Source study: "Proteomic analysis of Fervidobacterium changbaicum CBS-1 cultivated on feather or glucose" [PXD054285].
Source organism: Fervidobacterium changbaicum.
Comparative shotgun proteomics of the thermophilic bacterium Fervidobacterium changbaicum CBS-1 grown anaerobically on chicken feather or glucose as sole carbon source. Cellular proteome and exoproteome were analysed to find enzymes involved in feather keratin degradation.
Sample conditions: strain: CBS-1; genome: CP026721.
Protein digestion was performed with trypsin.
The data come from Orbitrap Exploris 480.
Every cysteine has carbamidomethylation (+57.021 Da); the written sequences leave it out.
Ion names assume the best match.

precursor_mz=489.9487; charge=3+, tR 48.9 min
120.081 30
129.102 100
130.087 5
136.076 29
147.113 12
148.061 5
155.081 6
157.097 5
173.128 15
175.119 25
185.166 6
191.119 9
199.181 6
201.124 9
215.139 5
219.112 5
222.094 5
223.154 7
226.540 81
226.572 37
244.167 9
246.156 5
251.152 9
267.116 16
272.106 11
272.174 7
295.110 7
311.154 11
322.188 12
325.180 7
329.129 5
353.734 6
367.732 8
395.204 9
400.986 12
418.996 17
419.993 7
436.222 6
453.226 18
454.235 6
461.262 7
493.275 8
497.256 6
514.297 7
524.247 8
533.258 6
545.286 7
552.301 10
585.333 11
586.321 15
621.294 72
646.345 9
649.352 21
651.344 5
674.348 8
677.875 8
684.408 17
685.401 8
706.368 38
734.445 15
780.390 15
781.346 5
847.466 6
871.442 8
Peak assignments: 175.119 is y1 +R, 395.204 is y3 +GY, 524.247 is y4 +E, 621.294 is y5 +P, 311.154 is y5^2, 871.442 is y7 +HI, 436.222 is y7^2, 677.875 is y11^2, 734.445 is b6, 367.732 is b6^2, 493.275 is int. EILH, 136.076 is immonium Y
Sequence: IKEILHIPEGYR, probability 99%
Mods: none
Molecular formula: C68H110N18O18
Monoisotopic mass: 1466.8245 Da
Matched intensity: 23%
Taxon: Fervidobacterium changbaicum
Order not shown by the fragments: K2-L5, G10-Y11
Another precursor seems to contribute: MYVAPELR (2+), giving 295.110 is b2, 514.297 is y4, 585.333 is y5, 684.408 is y6, 847.466 is y7